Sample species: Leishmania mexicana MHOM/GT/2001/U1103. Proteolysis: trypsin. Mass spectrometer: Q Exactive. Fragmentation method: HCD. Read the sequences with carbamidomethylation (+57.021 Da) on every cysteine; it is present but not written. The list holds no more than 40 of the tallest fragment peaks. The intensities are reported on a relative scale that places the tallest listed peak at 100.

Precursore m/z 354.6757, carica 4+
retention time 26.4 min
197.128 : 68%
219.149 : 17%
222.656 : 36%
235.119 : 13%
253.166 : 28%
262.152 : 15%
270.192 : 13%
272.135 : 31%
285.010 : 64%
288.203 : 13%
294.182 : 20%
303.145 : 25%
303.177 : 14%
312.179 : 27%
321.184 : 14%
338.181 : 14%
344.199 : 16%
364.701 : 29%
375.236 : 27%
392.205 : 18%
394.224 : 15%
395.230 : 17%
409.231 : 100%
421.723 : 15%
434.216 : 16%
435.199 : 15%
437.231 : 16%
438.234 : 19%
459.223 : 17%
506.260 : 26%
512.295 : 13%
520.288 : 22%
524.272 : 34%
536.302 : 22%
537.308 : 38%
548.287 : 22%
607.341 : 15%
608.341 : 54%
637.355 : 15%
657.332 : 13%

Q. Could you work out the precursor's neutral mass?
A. 1414.674 Da, which is the difference m/z − 1.00728 multiplied by 4.

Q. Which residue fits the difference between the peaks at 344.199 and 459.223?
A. Spacing 115.024 -> aspartate (D), residue mass 115.027.

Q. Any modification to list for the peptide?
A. No reportable modification.

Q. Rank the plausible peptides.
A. PVFDDNYRPHR [high, 99%]

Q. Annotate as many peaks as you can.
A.
* 312.179 = y2
* 409.231 = y3
* 364.701 = y5²⁺
* 421.723 = y6²⁺
* 197.128 = b2
* 344.199 = b3
* 459.223 = b4
* 392.205 = y3-NH3
* 434.216 = int NYR

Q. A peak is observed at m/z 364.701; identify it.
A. The ion observed at m/z 364.701 is y5²⁺. It represents the last 5 residues (YRPHR), charge 2+.

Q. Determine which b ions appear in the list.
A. b2, b3 and b4.

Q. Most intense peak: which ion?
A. The ion at m/z 409.231 is y3, corresponding to the last 3 residues (PHR), charge 1+.